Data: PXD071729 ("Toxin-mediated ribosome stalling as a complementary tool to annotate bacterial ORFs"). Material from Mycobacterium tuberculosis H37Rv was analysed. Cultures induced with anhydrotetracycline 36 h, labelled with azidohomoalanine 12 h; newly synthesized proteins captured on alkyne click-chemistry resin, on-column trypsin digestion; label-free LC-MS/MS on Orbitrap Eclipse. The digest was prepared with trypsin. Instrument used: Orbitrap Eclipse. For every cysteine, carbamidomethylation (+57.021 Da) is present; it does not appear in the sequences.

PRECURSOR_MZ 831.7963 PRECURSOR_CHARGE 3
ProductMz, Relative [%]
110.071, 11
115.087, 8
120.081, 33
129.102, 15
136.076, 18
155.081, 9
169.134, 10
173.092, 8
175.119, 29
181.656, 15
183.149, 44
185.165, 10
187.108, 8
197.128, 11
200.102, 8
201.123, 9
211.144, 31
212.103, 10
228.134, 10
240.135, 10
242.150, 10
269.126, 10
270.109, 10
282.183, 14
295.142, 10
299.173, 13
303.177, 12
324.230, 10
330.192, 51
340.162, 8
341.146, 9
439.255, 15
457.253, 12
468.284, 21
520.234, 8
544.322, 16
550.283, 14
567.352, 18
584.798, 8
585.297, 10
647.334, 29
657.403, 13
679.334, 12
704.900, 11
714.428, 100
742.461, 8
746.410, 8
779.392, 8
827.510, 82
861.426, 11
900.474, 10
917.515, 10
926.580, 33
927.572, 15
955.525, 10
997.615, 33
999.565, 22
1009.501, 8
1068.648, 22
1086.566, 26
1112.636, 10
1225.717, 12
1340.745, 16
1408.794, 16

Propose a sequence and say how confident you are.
{"VSPLAVQM(+15.99)IMPNGAAAVIGLQLGAR": 0.90, "VSPLAVQMIM(+15.99)PNGAAAVIGLQLGAR": 0.10}

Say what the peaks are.
y1 +R = 175.119; y3 +GA = 303.177; y5 +QL = 544.322; y6 +L = 657.403; y7 +G = 714.428; y8 +I = 827.510; y9 +V = 926.580; y10 +A = 997.615; y11 +A = 1068.648; b2 +VS = 187.108; b5 +PLA = 468.284; b6 +V = 567.352; b9 +QM(+15.99)I = 955.525; b10 +M = 1086.566; int GAA = 200.102; int AAV = 242.150; int PNG = 269.126; int PLA = 282.183; int AVQ = 299.173; int PNGA = 340.162

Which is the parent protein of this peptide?
3-oxoacyl-[acyl-carrier-protein] synthase 1 (kasA, P9WQD9), residues 137 to 161.

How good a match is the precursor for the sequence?
The error is +2.5 ppm relative to the theoretical m/z of 831.7942.

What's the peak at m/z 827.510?
At m/z 827.510 the ion is y8, which denotes the last 8 residues (IGLQLGAR), charge 1+.